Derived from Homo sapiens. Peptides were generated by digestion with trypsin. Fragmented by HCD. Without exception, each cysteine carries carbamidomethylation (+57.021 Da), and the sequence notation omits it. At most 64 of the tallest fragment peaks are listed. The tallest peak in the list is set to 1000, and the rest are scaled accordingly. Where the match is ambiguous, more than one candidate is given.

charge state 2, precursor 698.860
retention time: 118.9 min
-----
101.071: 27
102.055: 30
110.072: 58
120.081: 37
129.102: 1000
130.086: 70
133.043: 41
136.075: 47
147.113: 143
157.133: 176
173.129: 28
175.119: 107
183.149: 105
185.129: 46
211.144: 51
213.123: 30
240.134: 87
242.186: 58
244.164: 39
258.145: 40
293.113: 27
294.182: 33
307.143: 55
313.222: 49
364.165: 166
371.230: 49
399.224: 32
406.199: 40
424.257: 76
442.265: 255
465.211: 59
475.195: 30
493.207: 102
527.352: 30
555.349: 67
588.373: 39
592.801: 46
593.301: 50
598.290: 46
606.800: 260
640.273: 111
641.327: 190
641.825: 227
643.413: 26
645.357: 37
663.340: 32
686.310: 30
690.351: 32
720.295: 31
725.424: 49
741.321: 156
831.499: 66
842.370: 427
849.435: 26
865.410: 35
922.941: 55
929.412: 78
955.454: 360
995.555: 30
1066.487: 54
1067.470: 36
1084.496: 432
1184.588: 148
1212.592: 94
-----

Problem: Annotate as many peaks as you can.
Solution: 102.055 -> imm E; 120.081 -> imm F; 129.102 -> y1-H2O; 130.086 -> y1-NH3; 133.043 -> imm C(cam); 147.113 -> y1; 157.133 -> a2; 185.129 -> b2; 240.134 -> internal-KE-H2O; 242.186 -> internal-LK; 258.145 -> internal-KE; 307.143 -> y2; 313.222 -> b3; 364.165 -> y3; 371.230 -> internal-LKE; 424.257 -> b4-H2O; 442.265 -> b4; 475.195 -> y4-H2O; 493.207 -> y4; 527.352 -> a5; 555.349 -> b5; 598.290 -> y10-NH3²⁺; 606.800 -> y10²⁺; 640.273 -> y5; 663.340 -> y11²⁺; 690.351 -> precursor-NH3²⁺; 741.321 -> y6; 842.370 -> y7; 955.454 -> y8; 1066.487 -> y9-H2O; 1067.470 -> y9-NH3; 1084.496 -> y9; 1212.592 -> y10

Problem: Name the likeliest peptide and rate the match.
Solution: ALKEITTFEGCK - very high

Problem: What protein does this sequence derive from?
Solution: RNA-binding protein 28 (RBM28, Q9NW13), residues 61 to 72.